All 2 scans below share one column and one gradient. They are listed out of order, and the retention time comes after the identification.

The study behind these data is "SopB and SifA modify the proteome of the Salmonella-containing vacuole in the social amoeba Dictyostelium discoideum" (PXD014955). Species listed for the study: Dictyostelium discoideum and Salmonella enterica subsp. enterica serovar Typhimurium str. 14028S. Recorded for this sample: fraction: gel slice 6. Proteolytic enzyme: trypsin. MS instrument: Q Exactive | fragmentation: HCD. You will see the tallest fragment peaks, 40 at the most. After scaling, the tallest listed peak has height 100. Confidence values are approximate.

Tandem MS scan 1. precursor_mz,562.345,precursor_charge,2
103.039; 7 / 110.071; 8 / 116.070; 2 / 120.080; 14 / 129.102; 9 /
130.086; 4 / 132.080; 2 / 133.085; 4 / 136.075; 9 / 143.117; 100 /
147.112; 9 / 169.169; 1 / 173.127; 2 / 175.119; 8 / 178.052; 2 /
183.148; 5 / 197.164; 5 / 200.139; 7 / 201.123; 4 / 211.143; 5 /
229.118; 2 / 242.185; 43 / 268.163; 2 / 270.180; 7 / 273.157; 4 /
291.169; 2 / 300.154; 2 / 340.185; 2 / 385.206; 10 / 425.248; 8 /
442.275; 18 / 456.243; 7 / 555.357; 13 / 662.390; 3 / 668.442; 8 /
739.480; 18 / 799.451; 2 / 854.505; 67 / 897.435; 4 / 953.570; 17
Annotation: y1 +R = 175.119, y4 +PIG = 442.275, y5 +L = 555.357, y6 +L = 668.442, y7 +A = 739.480, y8 +D = 854.505, y9 +V = 953.570, b2 +[Carbamidomethyl]-IV = 270.180, b3 +D = 385.206, b4 +A = 456.243, y4-NH3 = 425.248, a1 = 143.117, a2 = 242.185, internal-LP-CO = 183.148, internal-LP = 211.143, internal-PIG = 268.163, internal-DAL = 300.154
Candidate peptides:
1. [Carbamidomethyl]-IVDALLPIGR (fairly high, 85%)
Recorded at 17.3 min

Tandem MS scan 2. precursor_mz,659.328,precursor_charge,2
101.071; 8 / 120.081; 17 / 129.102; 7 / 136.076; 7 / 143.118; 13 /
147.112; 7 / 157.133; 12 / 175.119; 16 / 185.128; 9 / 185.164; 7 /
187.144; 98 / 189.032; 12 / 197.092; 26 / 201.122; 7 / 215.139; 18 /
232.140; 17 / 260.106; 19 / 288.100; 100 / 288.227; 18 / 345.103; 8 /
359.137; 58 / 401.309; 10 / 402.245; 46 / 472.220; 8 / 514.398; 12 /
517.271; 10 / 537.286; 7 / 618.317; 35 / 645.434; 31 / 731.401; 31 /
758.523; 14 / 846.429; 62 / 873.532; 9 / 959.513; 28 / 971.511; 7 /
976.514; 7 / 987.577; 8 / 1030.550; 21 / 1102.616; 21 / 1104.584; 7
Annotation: y1 +R = 175.119, y2 +G = 232.140, y4 +GL = 402.245, y5 +D = 517.271, y6 +T = 618.317, y7 +I = 731.401, y8 +D = 846.429, y9 +L = 959.513, y10 +A = 1030.550, b1 +[Formyl]-C[Carbamidomethyl] = 189.032, b2 +V = 288.100, b3 +A = 359.137, b4 +L = 472.220, a2 = 260.106, internal-AL-CO = 157.133, internal-AL = 185.128, internal-IT-CO = 187.144, internal-IT = 215.139
Candidate peptides:
1. [Formyl]-C[Carbamidomethyl]VALDITDGLGR (fairly high, 90%)
Recorded at 20.1 min